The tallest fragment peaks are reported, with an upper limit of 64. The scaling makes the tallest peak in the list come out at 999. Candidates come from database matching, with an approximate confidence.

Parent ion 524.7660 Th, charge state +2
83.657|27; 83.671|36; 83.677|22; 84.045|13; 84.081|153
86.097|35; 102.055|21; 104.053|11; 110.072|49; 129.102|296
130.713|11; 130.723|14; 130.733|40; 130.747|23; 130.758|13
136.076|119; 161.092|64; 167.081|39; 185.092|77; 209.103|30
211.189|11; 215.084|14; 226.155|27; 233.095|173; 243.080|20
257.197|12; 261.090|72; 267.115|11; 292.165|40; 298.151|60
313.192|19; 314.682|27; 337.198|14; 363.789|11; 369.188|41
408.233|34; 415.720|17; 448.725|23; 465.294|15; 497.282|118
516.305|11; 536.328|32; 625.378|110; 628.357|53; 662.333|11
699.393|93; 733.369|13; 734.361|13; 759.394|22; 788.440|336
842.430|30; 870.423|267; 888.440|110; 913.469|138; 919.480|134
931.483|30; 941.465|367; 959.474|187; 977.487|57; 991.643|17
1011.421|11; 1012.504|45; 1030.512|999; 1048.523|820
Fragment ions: 161.092 = y2, 298.151 = y3, 369.188 = y4, 497.282 = y5, 625.378 = y6, 313.192 = y6 2+, 788.440 = y7, 919.480 = y8, 261.090 = b2, 888.440 = b7, 959.474 = b8, 243.080 = b2-H2O, 662.333 = b5-H2O, 733.369 = b6-H2O, 870.423 = b7-H2O, 941.465 = b8-H2O, 102.055 = a1, 233.095 = a2, 931.483 = a8, 1048.523 = precursor, 209.103 = internal AH, 257.197 = internal KK, 292.165 = internal YK, 337.198 = internal KAH, 408.233 = internal KAHA, 465.294 = internal KKAH, 84.045 = immonium E-H2O, 84.081 = immonium K-NH3, 104.053 = immonium M, 110.072 = immonium H, 136.076 = immonium Y
Possible peptides:
1. EMYKKAHAA - 99%
PTMs: none
Explained intensity: 60%
Cleavages seen: 8 of 8
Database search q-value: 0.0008
Protein match: Large ribosomal subunit protein uL18 (RPL5, P46777)
Position in protein: 238-246
Taxon: Homo sapiens
Observed mass: 1047.517 Da

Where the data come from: Sample: Homo sapiens. Recorded for this sample: material: lung tumor tissue; clinical group: non-small cell lung carcinoma; extract: MHC class I immunoprecipitation (W6/32), eluted peptides. These are peptides measured without any protease digest. Acquisition instrument: orbitrap.